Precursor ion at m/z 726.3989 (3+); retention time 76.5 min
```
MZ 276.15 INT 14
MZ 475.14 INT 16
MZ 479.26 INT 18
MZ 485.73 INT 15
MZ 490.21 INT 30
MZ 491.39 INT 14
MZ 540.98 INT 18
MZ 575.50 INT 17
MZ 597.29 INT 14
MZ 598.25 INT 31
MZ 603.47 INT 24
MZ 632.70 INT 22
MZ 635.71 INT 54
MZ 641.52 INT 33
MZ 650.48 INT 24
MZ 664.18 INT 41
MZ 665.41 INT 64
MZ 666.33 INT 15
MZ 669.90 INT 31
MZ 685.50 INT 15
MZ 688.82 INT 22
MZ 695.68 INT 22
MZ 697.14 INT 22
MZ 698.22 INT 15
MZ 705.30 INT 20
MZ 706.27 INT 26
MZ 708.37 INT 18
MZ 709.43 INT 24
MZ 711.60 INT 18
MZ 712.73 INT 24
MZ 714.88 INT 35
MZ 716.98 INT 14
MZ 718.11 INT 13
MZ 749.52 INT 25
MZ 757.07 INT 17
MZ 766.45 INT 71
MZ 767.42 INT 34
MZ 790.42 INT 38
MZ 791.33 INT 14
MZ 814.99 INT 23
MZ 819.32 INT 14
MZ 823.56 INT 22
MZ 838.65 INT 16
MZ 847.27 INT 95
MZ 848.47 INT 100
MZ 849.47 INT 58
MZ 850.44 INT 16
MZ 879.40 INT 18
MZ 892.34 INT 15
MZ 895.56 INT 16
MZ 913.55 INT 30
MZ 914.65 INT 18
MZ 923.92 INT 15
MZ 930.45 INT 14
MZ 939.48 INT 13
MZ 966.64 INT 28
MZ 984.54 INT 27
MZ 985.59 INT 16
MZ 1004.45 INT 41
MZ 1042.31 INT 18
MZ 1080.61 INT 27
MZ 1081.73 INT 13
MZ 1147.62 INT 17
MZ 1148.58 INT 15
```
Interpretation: AVEK[+57.0215]LSVEALNSLTGEFKGK, probability 70% / AVE[+57.0215]KLSVEALNSLTGEFKGK, probability 10% / [+57.0215]-AVEKLSVEALNSLTGEFKGK, probability 10%
From protein: Creatine kinase M-type (Ckm, P07310) | Location: 153-172 | Species: Mus musculus
Identified fragments for the leading candidate:
479.26,y(4)+
597.29,y(11)++ or b(11)-H2O++
598.25,b(5)+
665.41,y(6)+
666.33,y(6)+ 13C
669.90,y(18)+++
685.50,b(6)+
757.07,b(14)++
766.45,y(7)+
767.42,y(7)+ 13C
790.42,y(15)++
847.27,y(16)++
879.40,y(8)+
895.56,b(8)-H2O+
913.55,b(8)+
914.65,b(8)+ 13C
939.48,y(17)++
966.64,y(9)+
984.54,b(9)+
985.59,b(9)+ 13C
1004.45,y(18)++
1080.61,y(10)+
1081.73,y(10)+ 13C

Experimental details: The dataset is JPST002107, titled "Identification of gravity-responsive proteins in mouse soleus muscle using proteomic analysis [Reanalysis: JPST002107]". The analysed material came from Mus musculus. Sample conditions: strain: C57BL/6J; material: soleus muscle; treatment: hypergravity. Peptides were generated by digestion with trypsin. These spectra were measured on LTQ Orbitrap Elite. Expect fragment mass errors of up to 0.5 m/z.